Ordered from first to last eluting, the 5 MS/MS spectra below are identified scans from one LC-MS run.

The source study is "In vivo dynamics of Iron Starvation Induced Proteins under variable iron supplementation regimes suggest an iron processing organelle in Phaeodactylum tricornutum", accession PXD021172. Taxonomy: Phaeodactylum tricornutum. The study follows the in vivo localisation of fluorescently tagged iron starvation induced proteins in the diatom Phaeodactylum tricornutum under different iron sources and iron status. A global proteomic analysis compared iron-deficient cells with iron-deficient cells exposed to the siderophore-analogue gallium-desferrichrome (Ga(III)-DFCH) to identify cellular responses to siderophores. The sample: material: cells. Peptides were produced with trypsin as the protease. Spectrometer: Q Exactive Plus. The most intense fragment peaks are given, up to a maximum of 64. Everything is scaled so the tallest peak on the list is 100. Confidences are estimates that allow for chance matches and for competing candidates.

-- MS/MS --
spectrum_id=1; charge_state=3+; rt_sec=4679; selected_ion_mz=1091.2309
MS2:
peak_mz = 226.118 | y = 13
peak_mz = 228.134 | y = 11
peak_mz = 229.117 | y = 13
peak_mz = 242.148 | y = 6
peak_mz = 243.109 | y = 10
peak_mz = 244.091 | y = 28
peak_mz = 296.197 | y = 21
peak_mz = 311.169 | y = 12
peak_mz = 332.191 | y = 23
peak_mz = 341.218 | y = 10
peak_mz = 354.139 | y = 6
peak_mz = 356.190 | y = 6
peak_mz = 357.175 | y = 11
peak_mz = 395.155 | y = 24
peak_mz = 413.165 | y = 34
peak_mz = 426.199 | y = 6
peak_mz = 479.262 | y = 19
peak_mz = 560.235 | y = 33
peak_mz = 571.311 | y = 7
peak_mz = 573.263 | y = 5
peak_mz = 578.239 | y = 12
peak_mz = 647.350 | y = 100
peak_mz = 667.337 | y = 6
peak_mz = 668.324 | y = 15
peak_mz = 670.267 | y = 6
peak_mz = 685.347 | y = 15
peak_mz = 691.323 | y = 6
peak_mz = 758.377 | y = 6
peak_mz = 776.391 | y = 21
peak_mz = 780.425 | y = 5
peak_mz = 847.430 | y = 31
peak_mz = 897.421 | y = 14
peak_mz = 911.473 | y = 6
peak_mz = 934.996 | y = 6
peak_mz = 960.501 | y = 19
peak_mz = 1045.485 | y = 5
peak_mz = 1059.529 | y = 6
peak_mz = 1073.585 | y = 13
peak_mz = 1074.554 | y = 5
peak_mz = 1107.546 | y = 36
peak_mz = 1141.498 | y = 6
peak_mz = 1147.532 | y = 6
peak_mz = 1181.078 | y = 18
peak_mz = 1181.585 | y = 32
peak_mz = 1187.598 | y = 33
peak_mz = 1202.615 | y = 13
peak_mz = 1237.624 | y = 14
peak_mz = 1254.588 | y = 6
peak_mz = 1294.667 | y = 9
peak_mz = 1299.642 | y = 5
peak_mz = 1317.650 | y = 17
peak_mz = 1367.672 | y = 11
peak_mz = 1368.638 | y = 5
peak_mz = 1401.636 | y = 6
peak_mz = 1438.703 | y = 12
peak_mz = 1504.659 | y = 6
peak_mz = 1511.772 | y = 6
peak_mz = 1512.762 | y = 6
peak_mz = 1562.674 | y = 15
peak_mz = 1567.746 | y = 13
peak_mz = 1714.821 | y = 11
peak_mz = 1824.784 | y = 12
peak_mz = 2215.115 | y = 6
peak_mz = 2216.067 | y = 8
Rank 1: LTVEQNIIFPNVDEDKVDELLAEPAFGAGK
Reliability: 90%
Monoisotopic mass: 3270.6660 Da
Mass error: +1.5 ppm
Bond coverage: 13 of 29
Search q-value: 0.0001
Taxon: Phaeodactylum tricornutum
Stretches of unproven order: L1-Q5, P10-V17, D18-E19, P24-A25, G27-K30
Peak assignments: {"332.191": "y4", "479.262": "y5 +F", "647.350": "y7 +PA", "776.391": "y8 +E", "847.430": "y9 +A", "960.501": "y10 +L", "1073.585": "y11 +L", "1317.650": "y13 +DE", "1107.546": "y21²⁺", "1181.078": "y22²⁺ +F", "1237.624": "y23²⁺ +I", "571.311": "b5", "685.347": "b6 +N", "758.377": "y8-H2O", "1299.642": "y13-H2O", "296.197": "b3-H2O", "667.337": "b6-H2O", "668.324": "b6-NH3", "780.425": "b7-H2O", "228.134": "int(NI)", "229.117": "int(VE)", "243.109": "int(QN)", "311.169": "int(PNV)", "341.218": "int(NII)", "356.190": "int(QNI)", "357.175": "int(VEQ)", "426.199": "int(PNVD)", "670.267": "int(PNVDED)", "1181.585": "y22²⁺ iso1"}

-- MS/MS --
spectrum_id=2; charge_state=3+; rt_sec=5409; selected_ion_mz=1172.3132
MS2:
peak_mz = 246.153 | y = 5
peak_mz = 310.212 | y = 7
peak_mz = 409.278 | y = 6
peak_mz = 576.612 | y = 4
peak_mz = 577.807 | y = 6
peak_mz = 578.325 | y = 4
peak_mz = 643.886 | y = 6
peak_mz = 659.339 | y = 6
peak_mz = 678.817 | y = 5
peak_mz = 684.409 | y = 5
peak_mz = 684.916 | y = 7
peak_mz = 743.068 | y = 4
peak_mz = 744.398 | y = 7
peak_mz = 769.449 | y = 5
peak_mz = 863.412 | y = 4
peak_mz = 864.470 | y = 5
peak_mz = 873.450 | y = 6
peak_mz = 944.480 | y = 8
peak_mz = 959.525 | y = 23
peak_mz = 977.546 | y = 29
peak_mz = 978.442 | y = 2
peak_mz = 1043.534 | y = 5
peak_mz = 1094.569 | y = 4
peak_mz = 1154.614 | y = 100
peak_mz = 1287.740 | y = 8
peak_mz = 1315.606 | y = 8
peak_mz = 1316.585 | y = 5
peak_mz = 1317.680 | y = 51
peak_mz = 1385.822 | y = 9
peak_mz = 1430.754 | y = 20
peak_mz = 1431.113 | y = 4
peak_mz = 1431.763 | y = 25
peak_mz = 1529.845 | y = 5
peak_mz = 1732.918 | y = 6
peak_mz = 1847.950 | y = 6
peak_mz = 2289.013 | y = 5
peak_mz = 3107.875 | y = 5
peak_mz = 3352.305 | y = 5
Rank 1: EQVLGHVTIPVLVLGIDSDVLYPLAEQQELAR
Reliability: 90%
Monoisotopic mass: 3513.9083 Da
Mass error: +2.7 ppm
Bond coverage: 12 of 31
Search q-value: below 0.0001
Taxon: Phaeodactylum tricornutum
Stretches of unproven order: E1-T8, P10-L12, L14-D19, P23-L24, Q27-L30, A31-R32
Peak assignments: {"246.153": "y2 +AR", "744.398": "y6", "873.450": "y7 +E", "944.480": "y8 +A", "1154.614": "y10 +PL", "577.807": "y10²⁺", "1317.680": "y11 +Y", "659.339": "y11²⁺", "1430.754": "y12 +L", "1529.845": "y13 +V", "864.470": "b8", "977.546": "b9 +I", "643.886": "b12²⁺ +PVL", "1385.822": "b13 +V", "959.525": "b9-H2O", "578.325": "b11-H2O²⁺", "684.409": "b13-H2O²⁺", "769.449": "b15-H2O²⁺", "310.212": "int(IPV)", "409.278": "int(PVLV)", "684.916": "b13-H2O²⁺ iso1", "1431.763": "y12 iso1"}

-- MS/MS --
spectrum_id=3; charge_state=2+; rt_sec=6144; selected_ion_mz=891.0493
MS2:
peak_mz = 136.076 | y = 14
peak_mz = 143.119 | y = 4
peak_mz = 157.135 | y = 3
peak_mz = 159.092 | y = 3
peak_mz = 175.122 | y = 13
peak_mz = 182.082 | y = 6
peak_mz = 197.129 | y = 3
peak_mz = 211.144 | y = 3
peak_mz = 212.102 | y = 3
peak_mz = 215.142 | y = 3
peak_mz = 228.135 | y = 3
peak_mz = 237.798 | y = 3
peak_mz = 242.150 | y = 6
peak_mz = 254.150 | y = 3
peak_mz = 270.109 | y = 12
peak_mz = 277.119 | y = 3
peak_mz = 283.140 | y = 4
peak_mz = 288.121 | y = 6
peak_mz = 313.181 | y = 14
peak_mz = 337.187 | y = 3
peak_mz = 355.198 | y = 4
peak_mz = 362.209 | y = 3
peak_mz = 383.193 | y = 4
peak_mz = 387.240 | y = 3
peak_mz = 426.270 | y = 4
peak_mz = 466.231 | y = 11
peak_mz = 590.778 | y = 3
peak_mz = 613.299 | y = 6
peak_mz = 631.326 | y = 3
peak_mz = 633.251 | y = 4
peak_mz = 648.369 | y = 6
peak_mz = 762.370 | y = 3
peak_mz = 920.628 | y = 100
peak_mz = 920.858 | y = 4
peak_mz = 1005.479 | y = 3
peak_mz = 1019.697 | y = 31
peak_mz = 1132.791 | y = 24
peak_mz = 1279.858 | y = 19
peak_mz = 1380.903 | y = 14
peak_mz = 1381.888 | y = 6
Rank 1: EGTITFLVPPVLLLLR
Reliability: 90%
Monoisotopic mass: 1780.0862 Da
Mass error: -1.2 ppm
Bond coverage: 7 of 15
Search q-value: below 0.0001
Taxon: Phaeodactylum tricornutum
Stretches of unproven order: E1-T3, P9-L15
Peak assignments: {"175.122": "y1 +R", "920.628": "y8", "1019.697": "y9 +V", "1132.791": "y10 +L", "1279.858": "y11 +F", "1380.903": "y12 +T", "288.121": "b3 +EGT", "270.109": "b3-H2O", "383.193": "b4-H2O", "197.129": "int(VP)", "215.142": "int(TI)", "362.209": "int(ITF)"}

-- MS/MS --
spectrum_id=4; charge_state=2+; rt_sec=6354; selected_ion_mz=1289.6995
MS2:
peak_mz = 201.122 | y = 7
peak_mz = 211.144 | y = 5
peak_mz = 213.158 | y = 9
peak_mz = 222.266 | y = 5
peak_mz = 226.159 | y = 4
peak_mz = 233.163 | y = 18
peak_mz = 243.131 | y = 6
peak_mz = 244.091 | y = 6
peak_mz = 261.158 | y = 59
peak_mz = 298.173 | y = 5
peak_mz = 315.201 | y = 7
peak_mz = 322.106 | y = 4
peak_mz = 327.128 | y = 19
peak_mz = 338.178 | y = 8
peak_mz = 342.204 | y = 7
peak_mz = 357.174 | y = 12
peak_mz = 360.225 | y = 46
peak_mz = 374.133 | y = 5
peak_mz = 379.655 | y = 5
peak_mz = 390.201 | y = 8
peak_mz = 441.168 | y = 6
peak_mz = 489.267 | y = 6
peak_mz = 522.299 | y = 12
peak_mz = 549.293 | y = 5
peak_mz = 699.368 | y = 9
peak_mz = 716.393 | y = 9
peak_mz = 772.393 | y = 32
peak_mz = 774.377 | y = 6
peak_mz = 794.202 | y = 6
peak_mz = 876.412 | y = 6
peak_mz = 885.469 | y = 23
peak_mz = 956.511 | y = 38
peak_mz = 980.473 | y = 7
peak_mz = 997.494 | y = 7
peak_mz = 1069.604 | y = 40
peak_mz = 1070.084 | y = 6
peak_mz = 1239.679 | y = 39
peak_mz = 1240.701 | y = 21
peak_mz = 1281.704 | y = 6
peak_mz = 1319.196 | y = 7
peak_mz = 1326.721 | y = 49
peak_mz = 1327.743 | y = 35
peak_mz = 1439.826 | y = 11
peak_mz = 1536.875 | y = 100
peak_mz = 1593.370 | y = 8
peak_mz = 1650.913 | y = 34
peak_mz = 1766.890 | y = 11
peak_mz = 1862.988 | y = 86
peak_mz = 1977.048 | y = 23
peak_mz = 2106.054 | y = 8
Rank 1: FLVLENPDNPISGIIALSYALYR
Reliability: 99%
Monoisotopic mass: 2577.3843 Da
Mass error: +0.1 ppm
Bond coverage: 16 of 22
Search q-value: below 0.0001
Taxon: Phaeodactylum tricornutum
Stretches of unproven order: F1-L2, P7-D8, G13-I14, S18-Y19, A20-L21, Y22-R23
Peak assignments: {"338.178": "y2 +YR", "522.299": "y4 +AL", "772.393": "y6 +SY", "885.469": "y7 +L", "956.511": "y8 +A", "1069.604": "y9 +I", "1239.679": "y11 +GI", "1326.721": "y12 +S", "1439.826": "y13 +I", "1536.875": "y14 +P", "1650.913": "y15 +N", "1862.988": "y17 +PD", "1977.048": "y18 +N", "2106.054": "y19 +E", "261.158": "b2 +FL", "360.225": "b3 +V", "716.393": "b6 +LEN", "699.368": "b6-NH3", "233.163": "a2", "201.122": "int(IS)", "211.144": "int(PI)", "213.158": "int(LV)", "243.131": "int(LE)", "244.091": "int(EN)", "298.173": "int(PIS)", "327.128": "int(NPD)", "357.174": "int(LEN)", "441.168": "int(NPDN)"}

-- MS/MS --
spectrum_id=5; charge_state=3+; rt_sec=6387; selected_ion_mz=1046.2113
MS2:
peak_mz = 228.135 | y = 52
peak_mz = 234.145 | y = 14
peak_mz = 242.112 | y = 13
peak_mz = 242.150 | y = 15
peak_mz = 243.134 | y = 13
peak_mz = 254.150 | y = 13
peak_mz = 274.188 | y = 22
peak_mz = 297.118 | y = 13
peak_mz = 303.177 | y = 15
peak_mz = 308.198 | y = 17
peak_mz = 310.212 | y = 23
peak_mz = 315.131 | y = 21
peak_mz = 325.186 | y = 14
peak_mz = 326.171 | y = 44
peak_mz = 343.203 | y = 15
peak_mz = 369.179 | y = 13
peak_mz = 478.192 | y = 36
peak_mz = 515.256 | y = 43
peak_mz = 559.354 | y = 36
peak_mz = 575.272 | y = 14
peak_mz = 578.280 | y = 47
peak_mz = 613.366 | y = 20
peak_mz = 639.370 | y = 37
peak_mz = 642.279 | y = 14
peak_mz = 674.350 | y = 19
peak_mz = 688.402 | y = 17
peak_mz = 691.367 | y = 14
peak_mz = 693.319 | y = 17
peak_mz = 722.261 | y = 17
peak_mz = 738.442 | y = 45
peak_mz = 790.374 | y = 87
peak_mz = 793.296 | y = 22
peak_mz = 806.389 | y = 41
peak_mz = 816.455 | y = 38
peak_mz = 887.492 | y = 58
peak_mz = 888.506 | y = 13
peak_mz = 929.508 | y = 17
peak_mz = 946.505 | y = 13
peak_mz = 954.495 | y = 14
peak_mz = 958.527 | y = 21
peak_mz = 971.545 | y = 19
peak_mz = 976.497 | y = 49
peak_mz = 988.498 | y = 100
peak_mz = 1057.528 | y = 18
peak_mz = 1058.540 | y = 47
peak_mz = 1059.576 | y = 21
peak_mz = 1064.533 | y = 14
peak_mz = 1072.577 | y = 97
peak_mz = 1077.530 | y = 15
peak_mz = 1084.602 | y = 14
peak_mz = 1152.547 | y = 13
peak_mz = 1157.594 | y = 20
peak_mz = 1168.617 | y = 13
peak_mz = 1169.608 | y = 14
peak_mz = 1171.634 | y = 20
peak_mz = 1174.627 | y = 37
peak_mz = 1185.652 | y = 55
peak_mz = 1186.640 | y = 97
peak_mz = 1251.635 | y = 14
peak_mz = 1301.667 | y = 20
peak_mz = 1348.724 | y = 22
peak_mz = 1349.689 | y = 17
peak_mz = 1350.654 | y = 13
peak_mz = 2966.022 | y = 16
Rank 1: SPLDLLVYC[Carbamidomethyl]LPTSVTEYLNAAQEATLVR
Reliability: 90%
Monoisotopic mass: 3135.6162 Da
Mass error: -1.3 ppm
Bond coverage: 12 of 27
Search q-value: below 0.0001
Taxon: Phaeodactylum tricornutum
Stretches of unproven order: S1-L6, Y8-L10, P11-E16, A24-L26, V27-R28
Peak assignments: {"274.188": "y2 +VR", "559.354": "y5 +ATL", "688.402": "y6 +E", "816.455": "y7 +Q", "887.492": "y8 +A", "958.527": "y9 +A", "1072.577": "y10 +N", "1185.652": "y11 +L", "1348.724": "y12 +Y", "639.370": "b6", "738.442": "b7 +V", "1174.627": "b10 +YC[Carbamidomethyl]L", "1168.617": "y11-NH3", "326.171": "int(PLD)"}